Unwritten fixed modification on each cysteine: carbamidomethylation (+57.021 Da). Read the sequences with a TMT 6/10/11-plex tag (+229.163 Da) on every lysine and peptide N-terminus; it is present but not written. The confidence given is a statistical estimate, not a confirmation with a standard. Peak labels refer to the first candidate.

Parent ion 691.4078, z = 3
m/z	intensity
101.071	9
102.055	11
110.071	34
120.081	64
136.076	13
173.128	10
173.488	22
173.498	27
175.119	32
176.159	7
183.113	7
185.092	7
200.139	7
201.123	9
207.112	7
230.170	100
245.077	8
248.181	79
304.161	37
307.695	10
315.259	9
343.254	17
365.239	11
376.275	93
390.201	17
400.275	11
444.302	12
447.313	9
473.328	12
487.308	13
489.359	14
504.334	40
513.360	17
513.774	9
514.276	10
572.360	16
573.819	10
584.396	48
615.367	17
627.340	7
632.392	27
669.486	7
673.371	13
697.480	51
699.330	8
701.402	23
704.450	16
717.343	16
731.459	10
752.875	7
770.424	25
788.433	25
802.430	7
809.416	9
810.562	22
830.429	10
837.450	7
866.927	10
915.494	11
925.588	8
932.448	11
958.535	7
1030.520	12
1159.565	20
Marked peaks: y1 = 376.275 | y2 = 504.334 | y3 = 632.392 | y4 = 731.459 | b1 = 343.254 | b2 = 400.275 | b3 = 513.360 | b4 = 584.396 | b5 = 697.480 | b6 = 810.562 | b7 = 925.588 | y2-NH3 = 487.308 | y3-NH3 = 615.367 | a1 = 315.259 | a5 = 669.486 | immonium Q = 101.071 | whole tag = 230.170
Hits: {"LGIAILN(+0.98)GGNSTVQQK": 0.95}
PTMs: deamidation on N7 | Molecular formula: C85[13C]8H160N22[15N]2O28 | Monoisotopic mass: 2071.2043 Da | Matched intensity: 40% | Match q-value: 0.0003 | Precursor neutral mass: 2071.202 Da | Order not shown by the fragments: G8-T12

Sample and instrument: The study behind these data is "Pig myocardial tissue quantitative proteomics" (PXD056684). The material is from Sus scrofa domesticus. The sample: strain: Large White; material: myocardial tissue. Cleavage enzyme: trypsin. For these measurements the instrument was Orbitrap Fusion and fragmentation was done by HCD.